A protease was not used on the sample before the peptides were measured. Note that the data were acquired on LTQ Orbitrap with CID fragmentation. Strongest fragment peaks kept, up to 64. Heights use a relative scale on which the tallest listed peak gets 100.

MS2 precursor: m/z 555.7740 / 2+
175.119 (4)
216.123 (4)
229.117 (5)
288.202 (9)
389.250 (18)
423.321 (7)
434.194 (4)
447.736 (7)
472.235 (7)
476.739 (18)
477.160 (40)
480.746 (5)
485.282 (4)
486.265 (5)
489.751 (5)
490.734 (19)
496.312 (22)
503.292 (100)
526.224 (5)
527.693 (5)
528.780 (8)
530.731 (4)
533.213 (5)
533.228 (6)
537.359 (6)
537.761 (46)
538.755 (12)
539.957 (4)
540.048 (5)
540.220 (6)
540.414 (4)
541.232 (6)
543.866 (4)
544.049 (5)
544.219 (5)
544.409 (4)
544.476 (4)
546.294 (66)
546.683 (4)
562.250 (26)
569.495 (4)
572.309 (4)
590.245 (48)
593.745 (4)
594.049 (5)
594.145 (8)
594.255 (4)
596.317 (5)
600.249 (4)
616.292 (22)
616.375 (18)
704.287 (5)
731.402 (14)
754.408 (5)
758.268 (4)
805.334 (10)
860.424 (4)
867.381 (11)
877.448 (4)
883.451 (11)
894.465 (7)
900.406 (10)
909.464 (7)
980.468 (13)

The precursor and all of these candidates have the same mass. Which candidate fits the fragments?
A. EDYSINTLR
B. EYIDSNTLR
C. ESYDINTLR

Answer: C

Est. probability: 99%
Fragment matches:
- 175.119: y1
- 288.202: y2
- 389.250: y3
- 503.292: y4
- 616.375: y5
- 731.402: y6
- 894.465: y7
- 447.736: y7++
- 485.282: y4-H2O
- 486.265: y4-NH3
- 477.160: b4-H2O
- 590.245: b5-H2O
- 704.287: b6-H2O
- 805.334: b7-H2O
Likely also present: VEESGEHVIL/2 at m/z 556.28, with b2 229.117, y7 754.408, b8 867.381, y8 883.451, b9 980.468